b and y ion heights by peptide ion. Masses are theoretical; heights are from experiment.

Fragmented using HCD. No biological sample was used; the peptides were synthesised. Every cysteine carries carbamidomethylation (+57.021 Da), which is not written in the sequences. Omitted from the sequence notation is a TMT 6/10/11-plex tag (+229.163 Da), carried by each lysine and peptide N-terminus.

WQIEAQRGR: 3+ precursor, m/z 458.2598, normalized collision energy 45
175.119=370[y1] 232.140=390[y2] 294.172=250[y5++] 358.694=40[y6++] 416.250=779[b1]
479.265=50[y8++] 544.308=999[b2] 571.319=130[b7++] 587.337=80[y5] 657.392=110[b3]
716.380=70[y6] 786.435=80[b4] 829.464=50[y7] 957.522=40[y8]

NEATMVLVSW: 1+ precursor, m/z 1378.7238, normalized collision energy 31
344.213=60[b1] 473.256=140[b2] 544.293=180[b3] 645.341=380[b4] 776.381=699[b5]
875.449=999[b6] 988.534=869[b7] 1087.602=420[b8] 1174.634=100[b9]

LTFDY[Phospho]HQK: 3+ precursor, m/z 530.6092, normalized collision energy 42
321.200=330[y3++] 343.254=300[b1] 376.276=879[y1] 442.715=210[y4++] 444.302=310[b2]
500.229=40[y5++] 504.334=929[y2] 543.747=50[b6++] 573.763=30[y6++] 591.370=120[b3]
607.776=30[b7++] 624.287=40[y7++] 641.393=100[y3] 706.397=999[b4] 884.423=10[y4]
949.427=140[b5] 999.450=20[y5]

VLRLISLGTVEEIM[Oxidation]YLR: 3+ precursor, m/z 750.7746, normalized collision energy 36
175.119=420[y1] 288.203=60[y2] 299.716=140[b3++] 329.239=80[b1] 356.258=30[b4++]
412.800=60[b5++] 442.323=100[b2] 451.266=100[y3] 456.316=130[b6++] 512.858=90[b7++]
541.368=140[b8++] 591.892=310[b9++] 598.302=40[y4] 641.426=310[b10++] 705.948=569[b11++]
711.386=90[y5] 770.469=999[b12++] 824.592=30[b5] 827.011=350[b13++] 840.428=80[y6]
900.529=140[b14++] 911.624=30[b6] 961.543=40[y16++] 969.471=150[y7] 982.060=40[b15++]
1024.708=40[b7] 1038.602=50[b16++] 1068.539=50[y8] 1081.729=50[b8] 1169.587=20[y9]
1182.777=80[b9] 1226.609=90[y10] 1281.846=40[b10] 1410.888=30[b11] 1426.725=20[y12]
1539.931=50[b12]

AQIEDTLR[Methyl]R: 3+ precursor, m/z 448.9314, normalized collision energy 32
175.119=210[y1] 229.664=20[y3++] 280.187=999[y4++] 301.207=70[b1] 337.701=230[y5++]
429.266=400[b2] 458.764=20[y7++] 522.793=30[y8++] 542.350=220[b3] 559.367=20[y4]
585.838=120[b8++] 671.393=100[b4] 674.394=20[y5] 786.419=380[b5] 887.467=20[b6]
1000.551=10[b7]

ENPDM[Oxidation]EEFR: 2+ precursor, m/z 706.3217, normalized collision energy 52
175.119=969[y1] 322.187=999[y2] 359.213=769[b1] 451.230=170[y3] 473.256=909[b2]
570.308=90[b3] 580.273=110[y4] 685.335=549[b4]